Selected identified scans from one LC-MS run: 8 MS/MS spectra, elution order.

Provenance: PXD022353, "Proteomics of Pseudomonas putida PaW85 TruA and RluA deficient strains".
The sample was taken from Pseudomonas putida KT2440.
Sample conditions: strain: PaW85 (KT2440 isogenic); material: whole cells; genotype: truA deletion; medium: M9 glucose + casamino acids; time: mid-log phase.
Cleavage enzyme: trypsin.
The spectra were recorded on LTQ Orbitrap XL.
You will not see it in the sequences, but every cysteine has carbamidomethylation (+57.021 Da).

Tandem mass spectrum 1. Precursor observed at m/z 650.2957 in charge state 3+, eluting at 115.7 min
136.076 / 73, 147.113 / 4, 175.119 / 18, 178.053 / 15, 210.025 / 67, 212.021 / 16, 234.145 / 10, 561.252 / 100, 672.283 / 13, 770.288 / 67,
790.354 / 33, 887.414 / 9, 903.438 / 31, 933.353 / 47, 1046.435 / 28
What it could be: {"HGNSMQDYILTQPDDSK": 0.90}
Bonds covered: 7 of 16
Fragment annotation: immonium Y (136.076), y1 (147.113), y2 (234.145), y5 (561.252), y6-NH3 (672.283), b7 (770.288), y7 (790.354), y8 (903.438), b8 (933.353), b9 (1046.435)

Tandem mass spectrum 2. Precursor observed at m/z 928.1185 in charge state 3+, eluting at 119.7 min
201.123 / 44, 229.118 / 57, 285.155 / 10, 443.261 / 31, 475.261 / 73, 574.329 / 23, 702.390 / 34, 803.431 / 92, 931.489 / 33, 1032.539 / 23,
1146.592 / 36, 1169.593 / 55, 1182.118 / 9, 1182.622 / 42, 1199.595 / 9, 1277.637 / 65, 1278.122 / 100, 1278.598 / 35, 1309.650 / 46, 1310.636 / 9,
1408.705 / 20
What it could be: {"VESEGNTTEGEKIVYNTQTQVATAGR": 0.90}
Bonds covered: 11 of 25
Fragment annotation: a2 (201.123), b2 (229.118), y5 (475.261), y6 (574.329), y7 (702.390), y8 (803.431), y9 (931.489), y10 (1032.539), y11 (1146.592), y22++ (1169.593), y24++ (1277.637), y12 (1309.650), y13 (1408.705)

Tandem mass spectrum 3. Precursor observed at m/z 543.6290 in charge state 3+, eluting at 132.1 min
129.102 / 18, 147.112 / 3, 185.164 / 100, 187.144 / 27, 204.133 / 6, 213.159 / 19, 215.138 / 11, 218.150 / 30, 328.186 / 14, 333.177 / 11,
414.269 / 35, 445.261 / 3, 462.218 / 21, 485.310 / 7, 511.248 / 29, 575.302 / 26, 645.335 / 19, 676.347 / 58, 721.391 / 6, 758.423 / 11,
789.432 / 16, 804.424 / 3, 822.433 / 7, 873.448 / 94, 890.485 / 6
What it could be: {"EGDKVPLTLTIEDAK": 0.99}
Bonds covered: 8 of 14
Fragment annotation: y1-H2O (129.102), y1 (147.112), internal LT-CO (187.144), internal LT (215.138), y2 (218.150), y3 (333.177), y4 (462.218), b5-H2O (511.248), y5 (575.302), y6 (676.347), b7-H2O (721.391), y7 (789.432), b8-H2O (822.433), y8-NH3 (873.448), y8 (890.485)

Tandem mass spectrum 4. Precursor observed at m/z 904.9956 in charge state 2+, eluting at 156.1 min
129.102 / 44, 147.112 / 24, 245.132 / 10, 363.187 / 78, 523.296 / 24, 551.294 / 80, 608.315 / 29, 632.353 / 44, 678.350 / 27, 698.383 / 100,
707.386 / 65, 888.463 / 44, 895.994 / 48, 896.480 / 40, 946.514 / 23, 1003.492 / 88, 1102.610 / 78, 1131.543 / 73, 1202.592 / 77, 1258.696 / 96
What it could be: {"VSGGLHGVGVSVVNALSEK": 0.90}
Bonds covered: 8 of 18
Fragment annotation: y1-H2O (129.102), y1 (147.112), y3 (363.187), y10++ (523.296), b6 (551.294), b7 (608.315), y14++ (698.383), b8 (707.386), precursor-H2O++ (895.994), precursor-NH3++ (896.480), y9 (946.514), y11 (1102.610), y13 (1258.696)

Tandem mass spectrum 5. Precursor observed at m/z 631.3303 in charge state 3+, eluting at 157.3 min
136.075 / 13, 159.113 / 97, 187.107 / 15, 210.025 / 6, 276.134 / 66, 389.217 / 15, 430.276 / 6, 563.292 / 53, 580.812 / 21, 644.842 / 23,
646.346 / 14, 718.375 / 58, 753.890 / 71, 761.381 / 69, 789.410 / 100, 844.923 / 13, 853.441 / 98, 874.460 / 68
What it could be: {"SVQAAFQSAVTRWPTSR": 0.90}
Bonds covered: 6 of 16
Fragment annotation: a2 (159.113), b2 (187.107), internal FQ (276.134), y10++ (580.812), y11++ (644.842), y12++ (718.375), y13++ (753.890), y14++ (789.410), y15-NH3++ (844.923), y15++ (853.441)

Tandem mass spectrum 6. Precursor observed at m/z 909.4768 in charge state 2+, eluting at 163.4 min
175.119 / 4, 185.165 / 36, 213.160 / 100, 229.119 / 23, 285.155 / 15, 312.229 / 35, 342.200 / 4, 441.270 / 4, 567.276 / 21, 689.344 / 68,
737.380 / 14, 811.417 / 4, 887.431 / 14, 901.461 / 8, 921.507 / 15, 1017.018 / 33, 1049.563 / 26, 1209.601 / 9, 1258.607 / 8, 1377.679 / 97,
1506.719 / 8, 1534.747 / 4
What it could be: {"VLVEPACGAALAVAYDAK": 0.90}
Bonds covered: 8 of 17
Fragment annotation: a2 (185.165), b2 (213.160), internal VE (229.119), b3 (312.229), internal LVE (342.200), b4 (441.270), y5 (567.276), y14++ (689.344), y7 (737.380), y9 (921.507), y11 (1049.563), y12 (1209.601), y14 (1377.679), y15 (1506.719)

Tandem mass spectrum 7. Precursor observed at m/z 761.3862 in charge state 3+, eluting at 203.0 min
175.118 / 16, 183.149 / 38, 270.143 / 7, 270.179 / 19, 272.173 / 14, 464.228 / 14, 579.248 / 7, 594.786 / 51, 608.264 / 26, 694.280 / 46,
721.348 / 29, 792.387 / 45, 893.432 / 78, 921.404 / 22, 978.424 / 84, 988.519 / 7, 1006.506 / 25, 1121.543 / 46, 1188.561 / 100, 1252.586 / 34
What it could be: {"STTGTLYVVATPIGNLDDMSAR": 0.90}
Bonds covered: 7 of 21
Fragment annotation: y1 (175.118), internal ATP (270.143), internal VVA (270.179), y4 (464.228), y5 (579.248), y11++ (594.786), y6 (694.280), y14-H2O++ (721.348), y8 (921.404), y9 (978.424), y11 (1188.561)

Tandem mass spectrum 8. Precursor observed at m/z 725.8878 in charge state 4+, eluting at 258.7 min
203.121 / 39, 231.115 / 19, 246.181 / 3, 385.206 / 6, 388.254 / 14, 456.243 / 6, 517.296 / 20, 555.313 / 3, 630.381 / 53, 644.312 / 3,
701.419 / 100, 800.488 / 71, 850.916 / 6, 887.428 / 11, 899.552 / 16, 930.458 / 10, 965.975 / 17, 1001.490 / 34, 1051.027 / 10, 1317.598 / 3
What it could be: {"MVADAGDKVTAEEKTAIEAAVVALEAAVK": 0.90}
Bonds covered: 12 of 28
Fragment annotation: a2 (203.121), b2 (231.115), y2 (246.181), internal AIEA (385.206), y4 (388.254), y5 (517.296), y6 (630.381), b19+++ (644.312), y7 (701.419), y8 (800.488), b9 (887.428), y9 (899.552), b18++ (930.458), b19++ (965.975), b20++ (1001.490), b21++ (1051.027), b13 (1317.598)